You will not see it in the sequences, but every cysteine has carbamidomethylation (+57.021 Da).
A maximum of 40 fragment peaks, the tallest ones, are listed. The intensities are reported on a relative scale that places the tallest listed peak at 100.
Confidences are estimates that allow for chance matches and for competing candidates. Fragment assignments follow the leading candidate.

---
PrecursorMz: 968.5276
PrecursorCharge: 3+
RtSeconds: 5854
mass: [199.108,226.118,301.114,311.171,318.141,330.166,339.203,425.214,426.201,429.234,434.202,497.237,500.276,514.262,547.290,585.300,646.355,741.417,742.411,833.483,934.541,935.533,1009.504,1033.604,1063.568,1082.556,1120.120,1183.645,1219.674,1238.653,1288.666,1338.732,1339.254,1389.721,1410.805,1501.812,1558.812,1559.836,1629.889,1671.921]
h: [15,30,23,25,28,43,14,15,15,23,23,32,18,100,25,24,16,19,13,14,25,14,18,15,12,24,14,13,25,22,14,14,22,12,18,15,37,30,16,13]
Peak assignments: y8 at 833.483, y9 at 934.541, y10 at 1033.604, y12 at 1219.674, y15 at 1501.812, y16 at 1558.812, y17 at 1671.921, y21(2+) at 1063.568, y22(2+) at 1120.120, y26(2+) at 1338.732, y15-18(2+) at 742.411, b4-18 at 434.202, b5-18 at 547.290, b6-18 at 646.355, b14-17(2+) at 741.417, a2 at 199.108, int EVT at 330.166, int PQL at 339.203
Possible identities: {"EPPQLVLGLHFLGPNAGEVTQGFALGIK as its M+1 isotope": "probable"}
Theoretical neutral mass: 2901.5753 Da; Cleavages seen: 10 of 27; Protein's organism: Homo sapiens; Measured neutral mass: 2902.561 Da (M+1 peak)

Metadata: The sample originates from Homo sapiens. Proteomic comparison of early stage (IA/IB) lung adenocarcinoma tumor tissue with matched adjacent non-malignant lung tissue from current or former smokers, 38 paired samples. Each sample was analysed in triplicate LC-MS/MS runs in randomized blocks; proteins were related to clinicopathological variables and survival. Experimental condition: material: lung tissue; clinical group: lung adenocarcinoma tumor; method: nanoLC-MS/MS, Q Exactive Plus, data-dependent, label-free. Digestion of the proteins employed trypsin. How were the ions fragmented? By HCD.